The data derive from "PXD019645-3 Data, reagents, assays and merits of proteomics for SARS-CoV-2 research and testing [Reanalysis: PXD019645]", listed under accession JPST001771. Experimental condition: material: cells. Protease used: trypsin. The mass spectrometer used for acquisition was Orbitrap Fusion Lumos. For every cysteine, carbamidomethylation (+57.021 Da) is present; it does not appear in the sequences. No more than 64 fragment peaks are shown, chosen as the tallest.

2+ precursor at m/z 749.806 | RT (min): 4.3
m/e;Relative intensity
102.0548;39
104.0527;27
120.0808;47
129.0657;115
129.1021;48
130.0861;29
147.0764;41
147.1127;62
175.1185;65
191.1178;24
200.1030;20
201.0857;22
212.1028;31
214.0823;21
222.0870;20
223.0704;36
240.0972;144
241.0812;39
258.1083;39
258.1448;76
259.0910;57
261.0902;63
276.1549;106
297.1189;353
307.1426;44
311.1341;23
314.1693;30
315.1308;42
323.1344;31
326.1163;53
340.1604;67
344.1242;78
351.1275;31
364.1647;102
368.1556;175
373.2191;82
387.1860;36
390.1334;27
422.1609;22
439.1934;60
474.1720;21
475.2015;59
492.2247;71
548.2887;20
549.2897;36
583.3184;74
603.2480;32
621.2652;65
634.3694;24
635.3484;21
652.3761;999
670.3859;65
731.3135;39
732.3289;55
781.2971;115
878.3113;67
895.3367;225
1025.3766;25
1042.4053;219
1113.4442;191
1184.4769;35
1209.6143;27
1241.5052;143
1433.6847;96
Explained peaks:
mz,ion
102.05,a1
120.08,immonium F
129.07,int GA
129.10,y1-18
130.09,y1-17
147.11,y1
200.10,int GAA
240.10,b2-18
241.08,b2-17
258.11,b2
297.12,b3-18
307.14,y2
315.13,b3
364.16,y3
368.16,b4-18
439.19,b5-18
475.20,y4-17
492.22,y4
603.25,y5-18
621.27,y5
781.30,y6
878.31,y7-17
895.34,y7
1025.38,y8-17
1042.41,y8
1113.44,y9
1184.48,y10
1241.51,y11
Candidates, best first:
  EQGAAFNCEQGCK (prob. 99%)
Modified residues: only the fixed ones
Formula: C59H91N19O23S2
Calculated monoisotopic mass: 1497.5977 Da
Intensity explained: 51%
Bonds covered: 11 of 12
Neutral mass: 1497.597 Da